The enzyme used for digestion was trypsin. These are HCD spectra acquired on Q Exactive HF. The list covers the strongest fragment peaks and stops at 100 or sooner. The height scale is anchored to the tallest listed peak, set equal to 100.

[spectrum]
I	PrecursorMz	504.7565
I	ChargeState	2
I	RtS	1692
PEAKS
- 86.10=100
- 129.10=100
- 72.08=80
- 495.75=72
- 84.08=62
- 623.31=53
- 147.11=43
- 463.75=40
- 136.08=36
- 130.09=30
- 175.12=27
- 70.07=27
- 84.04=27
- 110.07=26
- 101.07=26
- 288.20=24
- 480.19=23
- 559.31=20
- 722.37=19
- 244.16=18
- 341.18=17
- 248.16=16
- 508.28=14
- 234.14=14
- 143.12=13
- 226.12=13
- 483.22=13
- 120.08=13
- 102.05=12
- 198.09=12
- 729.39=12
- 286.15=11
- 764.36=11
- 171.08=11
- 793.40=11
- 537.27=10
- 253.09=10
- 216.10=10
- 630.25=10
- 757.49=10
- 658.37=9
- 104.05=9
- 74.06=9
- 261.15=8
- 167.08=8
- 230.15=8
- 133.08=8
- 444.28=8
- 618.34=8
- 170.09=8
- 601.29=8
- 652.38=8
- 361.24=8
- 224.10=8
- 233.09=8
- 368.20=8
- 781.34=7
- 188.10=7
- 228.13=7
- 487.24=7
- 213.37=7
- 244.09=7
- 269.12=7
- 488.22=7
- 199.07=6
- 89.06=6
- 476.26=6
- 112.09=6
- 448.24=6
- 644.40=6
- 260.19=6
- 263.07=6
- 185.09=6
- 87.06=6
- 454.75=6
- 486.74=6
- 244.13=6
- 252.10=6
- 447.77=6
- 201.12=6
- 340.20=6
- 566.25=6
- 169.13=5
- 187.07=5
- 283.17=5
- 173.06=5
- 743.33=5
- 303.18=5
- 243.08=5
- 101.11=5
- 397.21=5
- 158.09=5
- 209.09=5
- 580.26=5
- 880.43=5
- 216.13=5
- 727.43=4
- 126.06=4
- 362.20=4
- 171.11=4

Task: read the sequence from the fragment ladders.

Neutral mass 1007.498 Da (precursor m/z 504.7565, 2+).

y series | from C-terminus | start H2O + H+ (19.018):
y1 147.11: +128.09 = K
y2 248.16: +101.05 = T
y3 361.24: +113.08 = L/I
y4 508.28: +147.04 = M(+15.99)
y5 623.31: +115.03 = D
y6 722.37: +99.06 = V
y7 793.40: +71.03 = A
y8 880.43: +87.03 = S
From: last y ion; to: whole peptide (MH+); difference: 128.08 = Q

The sequence assigned to this spectrum is QSAVDM[Oxidation]LTK, and its computed mass is 1007.496 Da. The masses do not tell L from I, so that choice is not read from the ladders.

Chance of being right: 99%
Assigned peaks:
* 72.08 = V immonium
* 74.06 = T immonium
* 84.04 = Q-NH3 immonium
* 84.08 = K-NH3 immonium
* 86.10 = L/I immonium
* 101.07 = a1
* 101.11 = K immonium
* 104.05 = M immonium
* 129.10 = y1-H2O
* 130.09 = y1-NH3
* 147.11 = y1
* 188.10 = a2
* 198.09 = b2-H2O
* 199.07 = b2-NH3
* 216.10 = b2
* 230.15 = y2-H2O
* 248.16 = y2
* 269.12 = b3-H2O
* 361.24 = y3
* 368.20 = b4-H2O
* 397.21 = y7++
* 444.28 = y4-CH4SO
* 483.22 = b5-H2O
* 495.75 = p-H2O++
* 508.28 = y4
* 623.31 = y5
* 630.25 = b6-H2O
* 722.37 = y6
* 743.33 = b7-H2O
* 793.40 = y7
* 880.43 = y8